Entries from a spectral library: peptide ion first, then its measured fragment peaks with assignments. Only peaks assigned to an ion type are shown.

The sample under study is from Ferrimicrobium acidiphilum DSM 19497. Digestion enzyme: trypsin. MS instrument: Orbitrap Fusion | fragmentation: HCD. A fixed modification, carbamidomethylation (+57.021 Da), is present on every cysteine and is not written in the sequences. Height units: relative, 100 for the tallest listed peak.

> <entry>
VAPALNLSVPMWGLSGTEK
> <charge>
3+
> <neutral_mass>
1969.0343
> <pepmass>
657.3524
#MZ  abundance  annotation
159.091  14  immonium W
169.097  3  internal AP
171.112  9  b2
201.105  11  internal PM-CO
228.133  2  internal LN
229.100  12  internal PM
282.181  5  internal PAL
339.201  7  b4
396.225  13  internal PALN
415.179  5  internal PMW
430.711  5  y8-NH3^2
434.224  5  y4
439.224  3  y8^2
452.287  3  b5
472.201  4  internal PMWG
509.308  13  internal PALNL
521.258  12  y5
553.272  60  y10^2
566.330  7  b6
596.341  6  internal PALNLS
602.808  2  y11^2
603.310  2  y11^2+i
634.343  8  y6
662.385  2  b7-NH3
679.409  7  b7
691.364  48  y7
748.436  19  b8-H2O
766.447  8  b8
847.506  12  b9-H2O
859.435  2  y8-H2O
865.514  8  b9
877.442  60  y8
1008.482  20  y9
1087.518  3  y10-H2O
1093.600  2  b11
1105.536  100  y10
1204.601  3  y11
1291.634  4  y12
$$$$
Est. probability: 99%

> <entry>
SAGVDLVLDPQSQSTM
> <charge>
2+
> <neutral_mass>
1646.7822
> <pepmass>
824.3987
#MZ  abundance  annotation
150.059  12  y1
189.087  9  internal ST
216.098  10  b3
226.118  10  internal PQ
251.106  18  y2
272.123  6  internal GVD
315.167  10  b4
320.129  5  y3-H2O
328.187  8  internal VDL
412.184  16  b5-H2O
430.193  20  b5
441.210  10  internal PQSQ
448.191  6  y4-H2O
515.283  12  a6
525.271  32  b6-H2O
543.279  36  b6
553.233  8  y5
614.353  14  a7
624.335  23  b7-H2O
642.349  45  b7
737.420  9  b8-H2O
755.431  23  b8
778.343  100  y7
870.460  36  b9
893.369  34  y8
1006.463  19  y9
1095.575  44  b11
1182.589  13  b12
1310.668  11  b13
1397.694  10  b14
$$$$
Est. probability: 99%